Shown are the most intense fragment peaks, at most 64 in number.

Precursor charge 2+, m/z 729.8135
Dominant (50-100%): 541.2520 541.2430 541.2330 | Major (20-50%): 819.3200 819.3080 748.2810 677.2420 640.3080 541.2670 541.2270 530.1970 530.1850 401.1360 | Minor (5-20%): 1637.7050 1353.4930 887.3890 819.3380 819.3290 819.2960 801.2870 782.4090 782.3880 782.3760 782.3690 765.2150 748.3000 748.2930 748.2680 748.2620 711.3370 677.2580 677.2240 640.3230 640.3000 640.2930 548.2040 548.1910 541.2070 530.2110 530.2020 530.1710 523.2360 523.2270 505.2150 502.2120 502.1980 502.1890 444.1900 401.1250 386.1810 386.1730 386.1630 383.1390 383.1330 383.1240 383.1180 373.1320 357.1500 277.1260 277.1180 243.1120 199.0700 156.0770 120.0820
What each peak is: {"y(1)": 156.0770, "y(2)": 243.1120, "y(3)": 357.1500, "y(4)": 444.1900, "y(5)": 541.2330, "y(6)": 640.3080, "y(7)": 711.3370, "y(8)": 782.3760, "b(2)": 199.0700, "b(4)": 401.1250, "b(5)": 548.2040, "b(6)": 677.2420, "b(7)": 748.2810, "b(8)": 819.3200, "y(5)-H2O": 523.2270, "b(4)-H2O": 383.1180, "b(5)-H2O": 530.1850, "immonium F": 120.0820}
Sequences that fit: {"[Gln->pyro-Glu]-QSDSFEAAVPSNSH": 0.99}
Monoisotopic mass: 1457.6059 Da
Error: +4.5 ppm
Intensity explained: 30%
Bonds covered: 11 of 13
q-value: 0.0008
Organism: Homo sapiens
Observed mass: 1457.612 Da
Stretches of unproven order: Q1-S2, D3-S4

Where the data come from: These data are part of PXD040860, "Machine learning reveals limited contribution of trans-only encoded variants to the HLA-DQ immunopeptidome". The sample is from Homo sapiens. Recorded for this sample: run type: fraction series; strain: IHW09090; material: HLA-homozygous B lymphoblastoid cells; medium: RPMI with 15% fetal bovine serum and sodium pyruvate; extract: HLA-DQ-bound peptides (SPVL3 antibody affinity eluate); fraction: RP-HPLC fraction 18. Data were acquired on peptides that had not been treated with a protease. These spectra were measured on TripleTOF 5600.